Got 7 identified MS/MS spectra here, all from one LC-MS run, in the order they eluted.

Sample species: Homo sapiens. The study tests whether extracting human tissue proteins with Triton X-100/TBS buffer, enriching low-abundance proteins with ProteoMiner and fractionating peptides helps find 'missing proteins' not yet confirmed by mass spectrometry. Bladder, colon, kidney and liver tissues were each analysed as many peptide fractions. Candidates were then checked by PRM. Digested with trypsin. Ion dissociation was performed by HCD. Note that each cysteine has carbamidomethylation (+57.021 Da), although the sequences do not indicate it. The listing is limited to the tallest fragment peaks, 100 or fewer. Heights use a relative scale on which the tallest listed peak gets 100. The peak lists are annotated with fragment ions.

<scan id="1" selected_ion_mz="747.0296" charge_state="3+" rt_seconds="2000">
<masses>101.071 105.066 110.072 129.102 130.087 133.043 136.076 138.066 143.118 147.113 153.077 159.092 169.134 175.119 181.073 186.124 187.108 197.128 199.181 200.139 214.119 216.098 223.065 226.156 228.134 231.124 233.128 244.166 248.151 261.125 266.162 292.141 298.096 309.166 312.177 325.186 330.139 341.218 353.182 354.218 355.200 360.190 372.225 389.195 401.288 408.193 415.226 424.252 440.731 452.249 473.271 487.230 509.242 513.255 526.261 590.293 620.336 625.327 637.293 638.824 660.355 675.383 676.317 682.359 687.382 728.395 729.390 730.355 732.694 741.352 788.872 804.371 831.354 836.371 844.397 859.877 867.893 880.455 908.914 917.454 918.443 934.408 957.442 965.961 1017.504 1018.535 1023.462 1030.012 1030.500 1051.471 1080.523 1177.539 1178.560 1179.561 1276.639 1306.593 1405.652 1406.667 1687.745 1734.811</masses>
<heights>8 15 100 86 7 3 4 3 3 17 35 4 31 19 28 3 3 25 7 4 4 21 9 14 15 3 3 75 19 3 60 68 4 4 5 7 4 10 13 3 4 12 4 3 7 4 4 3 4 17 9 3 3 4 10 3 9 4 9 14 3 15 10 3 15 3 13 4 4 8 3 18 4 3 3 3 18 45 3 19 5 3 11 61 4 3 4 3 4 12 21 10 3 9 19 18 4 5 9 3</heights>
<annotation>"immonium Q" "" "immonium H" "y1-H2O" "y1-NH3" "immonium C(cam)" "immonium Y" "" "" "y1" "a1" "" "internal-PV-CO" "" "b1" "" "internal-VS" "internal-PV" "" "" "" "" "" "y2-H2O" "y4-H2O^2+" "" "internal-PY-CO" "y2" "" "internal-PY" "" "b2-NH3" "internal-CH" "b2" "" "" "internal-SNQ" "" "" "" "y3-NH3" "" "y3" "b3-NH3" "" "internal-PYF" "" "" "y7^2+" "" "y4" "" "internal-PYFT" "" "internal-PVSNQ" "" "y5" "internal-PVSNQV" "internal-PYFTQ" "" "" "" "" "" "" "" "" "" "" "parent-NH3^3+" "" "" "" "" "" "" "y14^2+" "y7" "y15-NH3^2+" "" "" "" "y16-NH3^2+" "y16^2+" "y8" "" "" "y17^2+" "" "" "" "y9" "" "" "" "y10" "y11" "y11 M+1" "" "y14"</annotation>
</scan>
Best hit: [Carbamyl]-HKPVSNQVECHPYFTQPK
ID confidence: very high, 99%

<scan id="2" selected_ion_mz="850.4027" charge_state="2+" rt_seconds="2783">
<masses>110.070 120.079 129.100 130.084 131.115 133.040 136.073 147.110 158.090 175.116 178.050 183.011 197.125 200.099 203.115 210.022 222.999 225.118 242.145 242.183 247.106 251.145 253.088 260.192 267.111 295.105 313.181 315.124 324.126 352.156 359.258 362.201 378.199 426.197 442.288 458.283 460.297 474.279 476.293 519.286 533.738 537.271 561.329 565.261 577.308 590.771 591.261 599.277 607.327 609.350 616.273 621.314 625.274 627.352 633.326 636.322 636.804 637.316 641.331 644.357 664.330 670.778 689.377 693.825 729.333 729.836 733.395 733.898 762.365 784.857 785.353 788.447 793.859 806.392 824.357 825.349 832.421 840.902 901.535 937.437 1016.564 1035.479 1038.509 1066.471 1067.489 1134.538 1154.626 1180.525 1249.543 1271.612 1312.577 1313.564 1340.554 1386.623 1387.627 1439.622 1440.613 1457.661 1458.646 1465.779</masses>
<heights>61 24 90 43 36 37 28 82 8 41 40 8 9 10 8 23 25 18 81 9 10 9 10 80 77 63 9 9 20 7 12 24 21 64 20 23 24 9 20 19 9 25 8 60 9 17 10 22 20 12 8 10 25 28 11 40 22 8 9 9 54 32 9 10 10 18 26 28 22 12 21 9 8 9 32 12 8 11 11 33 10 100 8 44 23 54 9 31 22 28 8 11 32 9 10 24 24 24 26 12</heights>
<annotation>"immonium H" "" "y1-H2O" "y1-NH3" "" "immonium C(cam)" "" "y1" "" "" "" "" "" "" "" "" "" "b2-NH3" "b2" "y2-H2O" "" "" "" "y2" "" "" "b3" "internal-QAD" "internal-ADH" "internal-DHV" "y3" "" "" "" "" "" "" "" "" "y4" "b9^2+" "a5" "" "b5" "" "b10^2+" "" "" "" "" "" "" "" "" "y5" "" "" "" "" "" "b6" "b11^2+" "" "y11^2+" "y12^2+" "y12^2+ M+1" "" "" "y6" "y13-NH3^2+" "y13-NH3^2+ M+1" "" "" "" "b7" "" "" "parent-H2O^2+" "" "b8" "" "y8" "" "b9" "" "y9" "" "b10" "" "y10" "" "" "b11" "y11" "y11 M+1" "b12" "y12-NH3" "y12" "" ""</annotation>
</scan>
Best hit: LQADHVCLENCVLK selected as M+1
ID confidence: high, 90%

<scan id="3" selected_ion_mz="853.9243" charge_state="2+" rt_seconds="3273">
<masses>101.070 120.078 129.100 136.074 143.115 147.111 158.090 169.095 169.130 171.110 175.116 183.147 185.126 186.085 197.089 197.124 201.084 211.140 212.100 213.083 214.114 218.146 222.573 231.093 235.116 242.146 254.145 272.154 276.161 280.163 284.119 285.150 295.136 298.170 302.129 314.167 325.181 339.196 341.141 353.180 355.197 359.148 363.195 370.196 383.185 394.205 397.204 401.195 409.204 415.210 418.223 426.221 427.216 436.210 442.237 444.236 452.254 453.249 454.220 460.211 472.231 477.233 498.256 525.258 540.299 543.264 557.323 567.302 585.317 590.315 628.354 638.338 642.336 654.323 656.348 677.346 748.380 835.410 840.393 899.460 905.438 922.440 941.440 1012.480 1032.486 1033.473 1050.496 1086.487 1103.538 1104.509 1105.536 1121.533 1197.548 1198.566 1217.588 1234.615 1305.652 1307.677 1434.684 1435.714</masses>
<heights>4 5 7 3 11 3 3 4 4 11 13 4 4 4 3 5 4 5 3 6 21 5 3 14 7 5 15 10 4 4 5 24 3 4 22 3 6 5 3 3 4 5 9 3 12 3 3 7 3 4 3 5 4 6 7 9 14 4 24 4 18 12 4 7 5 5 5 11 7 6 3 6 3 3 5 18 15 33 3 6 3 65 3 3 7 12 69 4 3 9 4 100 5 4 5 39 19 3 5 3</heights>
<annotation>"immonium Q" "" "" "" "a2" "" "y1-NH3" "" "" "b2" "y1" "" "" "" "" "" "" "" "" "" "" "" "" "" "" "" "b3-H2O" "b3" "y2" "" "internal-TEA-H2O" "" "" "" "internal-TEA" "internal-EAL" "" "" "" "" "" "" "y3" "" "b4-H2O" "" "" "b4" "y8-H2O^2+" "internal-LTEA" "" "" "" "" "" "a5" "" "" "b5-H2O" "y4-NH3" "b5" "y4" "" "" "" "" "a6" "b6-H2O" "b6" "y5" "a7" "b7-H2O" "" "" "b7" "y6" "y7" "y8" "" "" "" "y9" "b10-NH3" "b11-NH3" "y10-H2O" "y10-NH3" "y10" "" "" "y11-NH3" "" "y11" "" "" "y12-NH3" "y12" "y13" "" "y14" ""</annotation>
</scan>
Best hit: GLTEALAQSSASLNSTR selected as M+1
ID confidence: high, 90%

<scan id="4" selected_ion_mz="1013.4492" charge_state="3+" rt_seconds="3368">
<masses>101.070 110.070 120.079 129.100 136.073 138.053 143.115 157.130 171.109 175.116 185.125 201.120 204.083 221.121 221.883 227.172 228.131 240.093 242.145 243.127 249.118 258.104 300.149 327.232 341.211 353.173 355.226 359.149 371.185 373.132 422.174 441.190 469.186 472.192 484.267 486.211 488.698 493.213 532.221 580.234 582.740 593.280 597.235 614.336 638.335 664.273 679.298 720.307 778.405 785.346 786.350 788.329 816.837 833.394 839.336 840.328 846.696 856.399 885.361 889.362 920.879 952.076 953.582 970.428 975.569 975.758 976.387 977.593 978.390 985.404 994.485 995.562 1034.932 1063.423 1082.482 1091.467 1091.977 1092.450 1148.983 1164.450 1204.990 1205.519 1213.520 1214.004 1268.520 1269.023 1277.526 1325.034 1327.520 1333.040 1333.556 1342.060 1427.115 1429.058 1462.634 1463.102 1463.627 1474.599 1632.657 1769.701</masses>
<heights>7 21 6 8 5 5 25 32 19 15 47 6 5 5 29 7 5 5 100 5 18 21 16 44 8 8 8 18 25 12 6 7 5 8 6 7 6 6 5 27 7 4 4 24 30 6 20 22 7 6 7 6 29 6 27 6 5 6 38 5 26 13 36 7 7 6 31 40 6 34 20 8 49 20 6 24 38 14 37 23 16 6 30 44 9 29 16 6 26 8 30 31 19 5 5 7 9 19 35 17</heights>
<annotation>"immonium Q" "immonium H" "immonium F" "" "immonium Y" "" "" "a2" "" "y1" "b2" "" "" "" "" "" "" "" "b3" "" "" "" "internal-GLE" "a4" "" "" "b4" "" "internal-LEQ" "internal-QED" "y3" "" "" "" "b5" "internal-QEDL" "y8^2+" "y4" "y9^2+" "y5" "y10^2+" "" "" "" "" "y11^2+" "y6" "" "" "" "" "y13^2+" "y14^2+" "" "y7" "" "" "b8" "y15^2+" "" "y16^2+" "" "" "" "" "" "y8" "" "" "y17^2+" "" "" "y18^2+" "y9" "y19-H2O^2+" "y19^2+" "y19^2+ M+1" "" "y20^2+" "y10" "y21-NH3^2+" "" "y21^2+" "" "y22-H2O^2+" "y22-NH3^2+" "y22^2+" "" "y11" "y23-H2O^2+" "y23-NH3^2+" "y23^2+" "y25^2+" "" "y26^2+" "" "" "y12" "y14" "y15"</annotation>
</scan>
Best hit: IAGLEQEDLVEAHGTFYTSHCVSASCR selected as M+1
ID confidence: high, 90%

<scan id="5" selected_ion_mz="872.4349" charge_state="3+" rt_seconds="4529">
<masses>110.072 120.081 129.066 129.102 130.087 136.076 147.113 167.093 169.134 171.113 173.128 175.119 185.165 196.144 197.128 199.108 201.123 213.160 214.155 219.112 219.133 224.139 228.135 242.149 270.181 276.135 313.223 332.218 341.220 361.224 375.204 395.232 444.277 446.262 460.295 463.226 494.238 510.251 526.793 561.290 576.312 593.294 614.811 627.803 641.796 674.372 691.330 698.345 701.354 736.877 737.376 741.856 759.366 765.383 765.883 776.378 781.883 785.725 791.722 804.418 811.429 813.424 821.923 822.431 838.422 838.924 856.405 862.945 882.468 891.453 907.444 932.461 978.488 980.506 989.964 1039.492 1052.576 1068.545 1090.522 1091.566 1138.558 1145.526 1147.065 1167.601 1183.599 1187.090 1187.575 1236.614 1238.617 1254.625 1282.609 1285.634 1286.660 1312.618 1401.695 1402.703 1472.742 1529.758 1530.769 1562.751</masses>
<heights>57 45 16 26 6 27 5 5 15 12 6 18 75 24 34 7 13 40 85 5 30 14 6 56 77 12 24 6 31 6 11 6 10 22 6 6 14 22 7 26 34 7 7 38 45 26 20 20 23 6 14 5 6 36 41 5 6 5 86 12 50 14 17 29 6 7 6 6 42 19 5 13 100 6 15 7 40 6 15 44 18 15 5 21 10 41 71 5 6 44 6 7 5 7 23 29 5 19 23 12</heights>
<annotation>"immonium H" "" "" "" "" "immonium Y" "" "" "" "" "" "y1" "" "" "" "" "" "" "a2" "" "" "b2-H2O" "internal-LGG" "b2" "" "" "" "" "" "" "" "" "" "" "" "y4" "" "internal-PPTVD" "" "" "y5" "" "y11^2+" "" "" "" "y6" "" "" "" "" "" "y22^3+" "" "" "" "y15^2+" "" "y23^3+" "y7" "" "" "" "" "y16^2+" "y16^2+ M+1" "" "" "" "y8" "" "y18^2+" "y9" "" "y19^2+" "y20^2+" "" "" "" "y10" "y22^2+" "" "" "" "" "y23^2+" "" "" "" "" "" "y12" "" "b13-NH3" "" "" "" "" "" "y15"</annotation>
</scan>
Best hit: QIPPTVDGMLGGYGHISSIDINSSR selected as M+1
ID confidence: high, 90%

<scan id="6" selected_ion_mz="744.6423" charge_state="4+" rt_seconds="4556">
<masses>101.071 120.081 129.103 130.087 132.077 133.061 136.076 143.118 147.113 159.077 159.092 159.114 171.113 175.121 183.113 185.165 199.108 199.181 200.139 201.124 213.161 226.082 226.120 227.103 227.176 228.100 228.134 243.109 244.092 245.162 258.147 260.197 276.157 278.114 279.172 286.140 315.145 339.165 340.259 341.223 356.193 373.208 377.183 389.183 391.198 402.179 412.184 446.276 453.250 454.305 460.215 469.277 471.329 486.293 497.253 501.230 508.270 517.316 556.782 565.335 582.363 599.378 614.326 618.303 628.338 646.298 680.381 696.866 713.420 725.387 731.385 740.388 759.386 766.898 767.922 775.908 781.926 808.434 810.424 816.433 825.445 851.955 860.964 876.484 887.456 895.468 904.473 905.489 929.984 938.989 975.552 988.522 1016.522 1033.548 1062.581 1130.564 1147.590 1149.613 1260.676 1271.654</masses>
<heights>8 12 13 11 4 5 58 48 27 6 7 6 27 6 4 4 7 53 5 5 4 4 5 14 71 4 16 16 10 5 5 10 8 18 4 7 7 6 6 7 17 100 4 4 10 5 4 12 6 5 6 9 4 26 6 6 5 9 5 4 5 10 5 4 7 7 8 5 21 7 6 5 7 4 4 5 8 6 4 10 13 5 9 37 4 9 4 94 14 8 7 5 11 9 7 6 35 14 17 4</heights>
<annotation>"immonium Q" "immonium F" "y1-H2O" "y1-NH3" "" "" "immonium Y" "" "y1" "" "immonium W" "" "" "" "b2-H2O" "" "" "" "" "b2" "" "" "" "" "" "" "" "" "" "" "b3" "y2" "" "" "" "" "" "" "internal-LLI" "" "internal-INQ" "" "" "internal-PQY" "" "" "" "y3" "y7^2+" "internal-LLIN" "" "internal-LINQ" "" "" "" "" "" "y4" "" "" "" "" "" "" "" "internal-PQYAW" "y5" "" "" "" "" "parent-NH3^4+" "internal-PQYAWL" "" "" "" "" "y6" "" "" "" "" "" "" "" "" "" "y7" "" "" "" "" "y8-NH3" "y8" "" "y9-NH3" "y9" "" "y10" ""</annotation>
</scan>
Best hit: LSGPWSRPAAFMSTLLINQPQYAWLK
ID confidence: high, 90%

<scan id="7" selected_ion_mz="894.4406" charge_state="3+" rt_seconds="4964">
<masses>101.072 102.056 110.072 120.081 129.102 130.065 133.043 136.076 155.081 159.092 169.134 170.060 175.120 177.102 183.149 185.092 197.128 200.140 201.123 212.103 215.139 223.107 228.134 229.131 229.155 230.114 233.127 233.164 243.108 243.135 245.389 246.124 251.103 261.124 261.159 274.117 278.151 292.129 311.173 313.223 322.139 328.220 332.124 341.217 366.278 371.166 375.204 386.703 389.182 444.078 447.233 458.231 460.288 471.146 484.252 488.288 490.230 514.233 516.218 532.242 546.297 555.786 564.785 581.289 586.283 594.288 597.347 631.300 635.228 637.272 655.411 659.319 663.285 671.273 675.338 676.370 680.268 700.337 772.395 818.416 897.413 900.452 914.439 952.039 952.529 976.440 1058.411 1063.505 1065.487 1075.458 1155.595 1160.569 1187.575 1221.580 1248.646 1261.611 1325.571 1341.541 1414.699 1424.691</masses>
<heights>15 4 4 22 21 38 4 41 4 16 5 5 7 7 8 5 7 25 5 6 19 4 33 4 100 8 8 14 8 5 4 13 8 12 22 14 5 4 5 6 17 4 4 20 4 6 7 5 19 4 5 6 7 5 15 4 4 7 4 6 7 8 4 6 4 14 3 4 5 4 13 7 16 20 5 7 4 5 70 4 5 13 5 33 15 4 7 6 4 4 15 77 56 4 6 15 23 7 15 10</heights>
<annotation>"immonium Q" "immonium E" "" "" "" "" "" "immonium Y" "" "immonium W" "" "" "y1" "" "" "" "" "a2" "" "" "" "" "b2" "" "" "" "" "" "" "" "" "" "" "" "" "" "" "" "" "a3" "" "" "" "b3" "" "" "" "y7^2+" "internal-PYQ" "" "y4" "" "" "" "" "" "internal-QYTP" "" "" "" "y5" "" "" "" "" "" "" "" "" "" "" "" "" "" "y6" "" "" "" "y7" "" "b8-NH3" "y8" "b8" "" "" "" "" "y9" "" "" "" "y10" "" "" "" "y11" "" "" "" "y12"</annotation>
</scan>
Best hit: NLLENSGWITQYTPYQPEVSQGR selected as M+1
ID confidence: high, 90%